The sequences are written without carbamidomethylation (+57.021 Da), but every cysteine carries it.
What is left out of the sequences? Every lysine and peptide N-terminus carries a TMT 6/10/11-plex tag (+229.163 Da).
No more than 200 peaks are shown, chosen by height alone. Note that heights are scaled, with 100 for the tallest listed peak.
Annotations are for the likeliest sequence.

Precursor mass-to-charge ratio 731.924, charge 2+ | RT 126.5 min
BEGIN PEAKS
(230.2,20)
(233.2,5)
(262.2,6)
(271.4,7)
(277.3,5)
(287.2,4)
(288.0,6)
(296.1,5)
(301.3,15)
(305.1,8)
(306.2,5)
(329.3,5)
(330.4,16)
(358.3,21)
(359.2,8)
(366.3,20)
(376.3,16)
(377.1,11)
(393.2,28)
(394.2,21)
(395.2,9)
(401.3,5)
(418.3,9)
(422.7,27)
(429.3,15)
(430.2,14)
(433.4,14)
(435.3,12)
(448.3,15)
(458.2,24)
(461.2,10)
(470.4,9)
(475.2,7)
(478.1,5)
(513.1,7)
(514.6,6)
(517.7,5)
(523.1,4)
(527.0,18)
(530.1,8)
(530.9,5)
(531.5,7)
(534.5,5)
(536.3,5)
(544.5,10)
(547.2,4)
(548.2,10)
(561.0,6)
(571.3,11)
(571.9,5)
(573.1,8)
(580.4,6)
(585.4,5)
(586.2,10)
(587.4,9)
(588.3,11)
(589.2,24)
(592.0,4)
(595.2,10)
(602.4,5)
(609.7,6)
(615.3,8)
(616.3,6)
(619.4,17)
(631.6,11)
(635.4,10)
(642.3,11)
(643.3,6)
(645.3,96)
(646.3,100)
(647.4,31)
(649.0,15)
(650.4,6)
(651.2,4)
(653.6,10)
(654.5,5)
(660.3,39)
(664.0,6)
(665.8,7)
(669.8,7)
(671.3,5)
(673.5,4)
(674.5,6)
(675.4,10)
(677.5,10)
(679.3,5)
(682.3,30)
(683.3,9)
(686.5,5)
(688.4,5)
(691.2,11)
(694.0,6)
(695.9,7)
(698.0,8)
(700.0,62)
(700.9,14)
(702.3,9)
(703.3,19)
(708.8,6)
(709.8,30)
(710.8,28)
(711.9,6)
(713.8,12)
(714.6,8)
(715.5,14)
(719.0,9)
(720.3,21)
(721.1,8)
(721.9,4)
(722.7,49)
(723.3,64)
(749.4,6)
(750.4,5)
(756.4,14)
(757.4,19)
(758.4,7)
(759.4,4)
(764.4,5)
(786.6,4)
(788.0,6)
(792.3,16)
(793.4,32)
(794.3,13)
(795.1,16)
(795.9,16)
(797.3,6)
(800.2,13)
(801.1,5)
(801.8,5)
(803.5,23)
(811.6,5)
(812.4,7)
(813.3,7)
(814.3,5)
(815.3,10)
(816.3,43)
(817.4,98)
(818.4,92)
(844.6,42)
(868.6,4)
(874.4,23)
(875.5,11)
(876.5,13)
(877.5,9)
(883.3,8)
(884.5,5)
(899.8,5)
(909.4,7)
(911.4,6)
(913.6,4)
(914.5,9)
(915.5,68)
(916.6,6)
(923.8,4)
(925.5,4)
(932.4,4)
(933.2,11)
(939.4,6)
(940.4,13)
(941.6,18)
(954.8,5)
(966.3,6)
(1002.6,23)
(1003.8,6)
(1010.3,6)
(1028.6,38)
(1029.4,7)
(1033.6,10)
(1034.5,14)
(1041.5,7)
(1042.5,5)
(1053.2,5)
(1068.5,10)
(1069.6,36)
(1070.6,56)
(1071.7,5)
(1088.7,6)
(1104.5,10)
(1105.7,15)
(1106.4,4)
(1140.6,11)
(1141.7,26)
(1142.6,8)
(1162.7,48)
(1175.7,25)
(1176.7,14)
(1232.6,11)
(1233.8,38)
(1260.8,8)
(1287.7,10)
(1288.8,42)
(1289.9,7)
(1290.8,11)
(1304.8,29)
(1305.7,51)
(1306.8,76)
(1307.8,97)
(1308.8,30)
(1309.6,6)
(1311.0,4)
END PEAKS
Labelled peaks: 435.3 [y3], 619.4 [y5], 803.5 [y7], 1002.6 [y9], 1162.7 [y10], 301.3 [b1], 461.2 [b2], 589.2 [b3], 660.3 [b4], 844.6 [b6], 915.5 [b7], 1028.6 [b8], 1175.7 [b9], 1288.8 [b10], 418.3 [y3-NH3], 602.4 [y5-NH3], 715.5 [y6-NH3], 571.3 [b3-H2O], 433.4 [a2], 723.3 [precursor-H2O^2+], 916.6 [b7 13C], 1003.8 [y9 13C], 1176.7 [b9 13C], 1289.9 [b10 13C]
Match: ACQAALAIFLR
Estimated confidence: confident
Runners-up: n/a
PTMs: only the fixed ones
Monoisotopic mass: 1461.8329 Da
Matched intensity: 19%
Cleavages seen: 9 of 10
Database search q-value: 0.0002
From protein: Mast cell surface antigen-1 (PAPYR_2747, A0ABQ8UVW8)
Species: Paratrimastix pyriformis

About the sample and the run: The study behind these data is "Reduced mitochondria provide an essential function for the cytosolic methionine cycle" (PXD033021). The biological source of the sample is Paratrimastix pyriformis. Protease used: trypsin. Peptides were fragmented with CID and the spectra were recorded on Orbitrap Fusion. Low-resolution MS/MS; allow 0.5 m/z on fragment masses.